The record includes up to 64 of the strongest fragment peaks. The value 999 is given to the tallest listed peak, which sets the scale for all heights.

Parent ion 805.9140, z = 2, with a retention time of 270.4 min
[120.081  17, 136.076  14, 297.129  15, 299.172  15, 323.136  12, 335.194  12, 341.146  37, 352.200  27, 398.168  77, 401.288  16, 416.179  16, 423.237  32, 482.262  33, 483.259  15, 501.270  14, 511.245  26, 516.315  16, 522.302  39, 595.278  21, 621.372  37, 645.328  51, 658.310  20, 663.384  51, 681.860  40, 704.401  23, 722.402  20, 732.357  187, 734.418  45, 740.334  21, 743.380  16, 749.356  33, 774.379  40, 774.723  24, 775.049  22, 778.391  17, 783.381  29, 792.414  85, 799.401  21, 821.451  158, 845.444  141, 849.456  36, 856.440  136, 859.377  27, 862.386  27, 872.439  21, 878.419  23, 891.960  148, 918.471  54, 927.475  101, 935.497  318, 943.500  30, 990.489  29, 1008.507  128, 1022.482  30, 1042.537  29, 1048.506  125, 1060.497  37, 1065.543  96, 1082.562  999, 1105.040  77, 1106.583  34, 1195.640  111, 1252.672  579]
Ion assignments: y3 +LLR = 401.288 | y4 +D = 516.315 | y5 +F = 663.384 | y6 +A = 734.418 | y7 +S = 821.451 | y8 +N = 935.497 | y9 +F = 1082.562 | y10 +I = 1195.640 | y11 +G = 1252.672 | b4 = 416.179 | y8-17 = 918.471 | y9-17 = 1065.543 | y12-18^2 = 681.860 | b3-18 = 341.146 | b4-18 = 398.168 | int. QGI = 299.172 | imm F = 120.081
Rank 1: ETQGIFNSAFDLLR - confident, 99%
Mods: none
Calculated monoisotopic mass: 1609.8100 Da
Precursor error: +2.1 ppm
Intensity explained: 56%
Order not fixed by the main ion series: E1-Q3, L12-R14
Likely also present: TIHAVVTLEAAHPDQQAALDEYISYFTSK [z=4] - y3 = 335.194 | b3 = 352.200 | b4 = 423.237 | y4 = 482.262 | b5 = 522.302 | b6 = 621.372 | y5 = 645.328 | y6 = 732.357 | y7 = 845.444 | y8 = 1008.507

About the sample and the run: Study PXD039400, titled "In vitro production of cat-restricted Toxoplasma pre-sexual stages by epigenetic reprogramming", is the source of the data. Species in the dataset: Homo sapiens and Toxoplasma gondii RH. Digestion was done with trypsin. The measurements were made on Q Exactive HF.